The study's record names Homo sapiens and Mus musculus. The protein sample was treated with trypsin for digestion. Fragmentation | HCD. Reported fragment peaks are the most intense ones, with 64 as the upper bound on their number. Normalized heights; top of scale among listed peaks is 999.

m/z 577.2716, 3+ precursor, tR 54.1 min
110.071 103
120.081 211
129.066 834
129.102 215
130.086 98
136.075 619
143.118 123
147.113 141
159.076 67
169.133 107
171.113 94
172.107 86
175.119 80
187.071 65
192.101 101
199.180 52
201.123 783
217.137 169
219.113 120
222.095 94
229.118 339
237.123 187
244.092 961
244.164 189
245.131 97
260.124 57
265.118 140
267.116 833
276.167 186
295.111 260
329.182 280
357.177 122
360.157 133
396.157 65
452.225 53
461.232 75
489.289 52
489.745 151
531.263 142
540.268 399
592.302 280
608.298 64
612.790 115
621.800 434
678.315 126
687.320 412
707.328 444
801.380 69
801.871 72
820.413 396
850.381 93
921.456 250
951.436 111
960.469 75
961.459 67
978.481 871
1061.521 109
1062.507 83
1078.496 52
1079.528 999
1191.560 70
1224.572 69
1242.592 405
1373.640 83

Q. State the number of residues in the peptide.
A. Residue count: 15.

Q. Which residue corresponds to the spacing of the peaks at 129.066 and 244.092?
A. Observed difference: 115.026. Matching residue: aspartate (D). Residue mass: 115.027.

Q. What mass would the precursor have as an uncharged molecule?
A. 1728.793 Da, found by subtracting 1.00728 from the m/z and multiplying the difference by 3.

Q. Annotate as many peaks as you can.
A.
b(2): 129.066
y(1)-H2O: 129.102
y(1)-NH3: 130.086
immonium Y: 136.075
y(1): 147.113
int TG: 159.076
int AD: 187.071
int DI-CO: 201.123
int IM-CO: 217.137
int DI: 229.118
int YT-CO: 237.123
b(3): 244.092
int IM: 245.131
int TGT: 260.124
int YT: 265.118
int MY-CO: 267.116
int MY: 295.111
a(4): 329.182
b(4): 357.177
int DIM: 360.157
int MYT: 396.157
y(7)-H2O 2+: 452.225
y(7) 2+: 461.232
y(3): 489.289
y(8) 2+: 489.745
y(9)-H2O 2+: 531.263
y(9) 2+: 540.268
y(4): 592.302
y(10)-H2O 2+: 612.790
y(10) 2+: 621.800
y(11)-H2O 2+: 678.315
y(11) 2+: 687.320
y(5): 707.328
y(13) 2+: 801.380
y(6): 820.413
y(7): 921.456
y(8)-H2O: 960.469
y(8)-NH3: 961.459
y(8): 978.481
y(9)-H2O: 1061.521
y(9)-NH3: 1062.507
y(9): 1079.528
y(10)-H2O: 1224.572
y(10): 1242.592
y(11): 1373.640

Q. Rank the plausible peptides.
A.
1. GADIMYTGTLDCWRK | 99%

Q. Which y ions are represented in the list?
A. y1, y3, y4, y5, y6, y7, y8, y9, y10, y11 and y13.

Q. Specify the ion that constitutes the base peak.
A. m/z 1079.528, ion y(9), the last 9 residues (TGTLDCWRK), charge 1+.

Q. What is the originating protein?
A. ADP/ATP translocase 1 (Slc25a4, P48962, Mus musculus), residues 246 to 260.

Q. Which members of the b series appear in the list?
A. b2, b3 and b4.